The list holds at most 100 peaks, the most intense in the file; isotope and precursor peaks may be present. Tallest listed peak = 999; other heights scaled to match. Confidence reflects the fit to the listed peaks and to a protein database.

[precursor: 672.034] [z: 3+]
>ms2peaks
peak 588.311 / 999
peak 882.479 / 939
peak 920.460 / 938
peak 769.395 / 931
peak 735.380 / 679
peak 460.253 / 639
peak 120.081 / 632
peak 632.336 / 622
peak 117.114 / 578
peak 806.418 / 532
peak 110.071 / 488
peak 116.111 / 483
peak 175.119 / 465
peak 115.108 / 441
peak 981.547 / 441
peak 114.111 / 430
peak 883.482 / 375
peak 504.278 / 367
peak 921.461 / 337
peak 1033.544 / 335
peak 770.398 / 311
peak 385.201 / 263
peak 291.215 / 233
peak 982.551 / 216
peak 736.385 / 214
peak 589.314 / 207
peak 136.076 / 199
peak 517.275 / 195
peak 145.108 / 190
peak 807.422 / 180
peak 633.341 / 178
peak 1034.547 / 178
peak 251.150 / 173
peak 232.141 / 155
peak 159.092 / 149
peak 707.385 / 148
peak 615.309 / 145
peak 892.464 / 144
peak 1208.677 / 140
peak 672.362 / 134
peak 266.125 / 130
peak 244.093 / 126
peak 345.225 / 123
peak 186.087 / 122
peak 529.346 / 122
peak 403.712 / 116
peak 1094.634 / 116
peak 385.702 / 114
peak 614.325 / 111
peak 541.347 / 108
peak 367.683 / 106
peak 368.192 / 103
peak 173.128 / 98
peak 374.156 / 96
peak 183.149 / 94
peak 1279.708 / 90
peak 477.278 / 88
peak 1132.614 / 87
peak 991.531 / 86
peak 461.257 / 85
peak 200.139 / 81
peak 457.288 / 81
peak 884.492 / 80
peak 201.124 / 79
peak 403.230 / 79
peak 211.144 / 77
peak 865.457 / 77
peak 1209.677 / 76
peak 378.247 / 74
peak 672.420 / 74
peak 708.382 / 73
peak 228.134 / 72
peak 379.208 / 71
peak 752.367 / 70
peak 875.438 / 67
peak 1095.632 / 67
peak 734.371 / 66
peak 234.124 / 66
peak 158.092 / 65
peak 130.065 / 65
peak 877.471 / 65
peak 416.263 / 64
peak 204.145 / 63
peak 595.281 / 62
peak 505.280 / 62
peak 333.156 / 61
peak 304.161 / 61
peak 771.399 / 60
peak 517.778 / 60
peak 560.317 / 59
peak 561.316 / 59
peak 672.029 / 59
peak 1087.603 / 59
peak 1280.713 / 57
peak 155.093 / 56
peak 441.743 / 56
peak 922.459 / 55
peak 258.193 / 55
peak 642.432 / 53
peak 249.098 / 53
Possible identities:
- (+144.10)-SIDQFANLVLHQTVER (prob. 99%)
Chemical formula: C86[13C]3H144N25[15N]O27; Monoisotopic mass: 2013.0765 Da; Share of listed intensity explained: 86%; Backbone bonds with an ion: 15 of 15; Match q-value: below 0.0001; Source protein: U6 snRNA-associated Sm-like protein LSm1 (Lsm1, Q8VC85); Position in protein: 34-49; Taxon: Mus musculus; Observed mass: 2013.080 Da
Peak labels:
immonium H	110.071
reporter	114.111
reporter	115.108
reporter	116.111
reporter	117.114
immonium F	120.081
intact tag	145.108
y1-NH3	158.092
int. TV-CO	173.128
y1	175.119
int. AN	186.087
int. NL-CO	200.139
int. TV	201.124
a1	204.145
int. NL	228.134
b1	232.141
int. DQ	244.093
int. LH	251.150
int. HQ	266.125
y2	304.161
int. FAN	333.156
b2	345.225
int. LHQ	379.208
y6++	385.201
y6++ M+1	385.702
y3	403.230
y7++	441.743
b3	460.253
b3 M+1	461.257
y4	504.278
y4 M+1	505.280
a4	560.317
b4	588.311
b4 M+1	589.314
y5-H2O	614.325
y5-NH3	615.309
y5	632.336
y5 M+1	633.341
prec+++	672.029
prec+++ M+1	672.362
a5	707.385
a5 M+1	708.382
b5	735.380
b5 M+1	736.385
y6-NH3	752.367
y6	769.395
y6 M+1	770.398
y6 M+2	771.399
b6	806.418
b6 M+1	807.422
y7-NH3	865.457
y7	882.479
y7 M+1	883.482
y7 M+2	884.492
a7	892.464
b7	920.460
b7 M+1	921.461
b7 M+2	922.459
y8	981.547
y8 M+1	982.551
b8	1033.544
b8 M+1	1034.547
y9	1094.634
y9 M+1	1095.632
b9	1132.614
y10	1208.677
y10 M+1	1209.677
y11	1279.708
y11 M+1	1280.713

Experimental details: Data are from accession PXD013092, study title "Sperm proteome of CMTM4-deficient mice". The sample was taken from Mus musculus. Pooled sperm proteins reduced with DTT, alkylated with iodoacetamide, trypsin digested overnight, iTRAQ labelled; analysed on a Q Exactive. The sample: material: sperm; itraq mix: Cmtm4 knockout and wild type. Protein cleavage by trypsin. Analysis was carried out on Q Exactive.